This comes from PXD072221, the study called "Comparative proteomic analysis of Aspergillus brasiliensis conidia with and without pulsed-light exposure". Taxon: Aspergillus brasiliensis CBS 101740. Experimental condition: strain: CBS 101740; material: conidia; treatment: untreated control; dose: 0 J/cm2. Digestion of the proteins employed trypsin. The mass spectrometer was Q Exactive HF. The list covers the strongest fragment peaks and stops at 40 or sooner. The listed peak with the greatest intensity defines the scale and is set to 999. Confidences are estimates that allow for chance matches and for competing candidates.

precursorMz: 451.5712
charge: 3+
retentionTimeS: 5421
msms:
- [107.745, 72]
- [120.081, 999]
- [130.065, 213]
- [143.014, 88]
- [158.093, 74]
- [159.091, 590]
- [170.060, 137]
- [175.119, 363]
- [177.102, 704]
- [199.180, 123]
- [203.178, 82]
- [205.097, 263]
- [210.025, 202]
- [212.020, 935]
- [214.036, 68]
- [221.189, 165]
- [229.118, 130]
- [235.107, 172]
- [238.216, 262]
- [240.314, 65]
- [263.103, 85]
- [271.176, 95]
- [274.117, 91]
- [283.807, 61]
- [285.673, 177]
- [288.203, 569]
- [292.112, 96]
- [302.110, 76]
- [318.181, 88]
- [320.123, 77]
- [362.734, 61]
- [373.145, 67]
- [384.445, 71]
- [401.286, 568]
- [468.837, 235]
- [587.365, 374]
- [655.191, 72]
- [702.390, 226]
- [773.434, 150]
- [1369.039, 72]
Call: GFLDFADWLIR [99%]
PTMs: none
Error: -0.5 ppm
Matched intensity: 62%
Backbone bonds with an ion: 8 of 10
Protein: Phosphatidylserine decarboxylase (ASPBRDRAFT_49221, A0A1L9U396)
Species: Aspergillus brasiliensis
Measured neutral mass: 1351.692 Da
Order not shown by the fragments: G1-F2, D4-F5
Assignments: y1 = 175.119, y2 = 288.203, y3 = 401.286, y4 = 587.365, y5 = 702.390, y6 = 773.434, b2 = 205.097, b3 = 318.181, y1-NH3 = 158.093, y2-NH3 = 271.176, y4-NH3 2+ = 285.673, a2 = 177.102, internal LD = 229.118, internal DF-CO = 235.107, internal DF = 263.103, Imm-F = 120.081, Imm-W = 159.091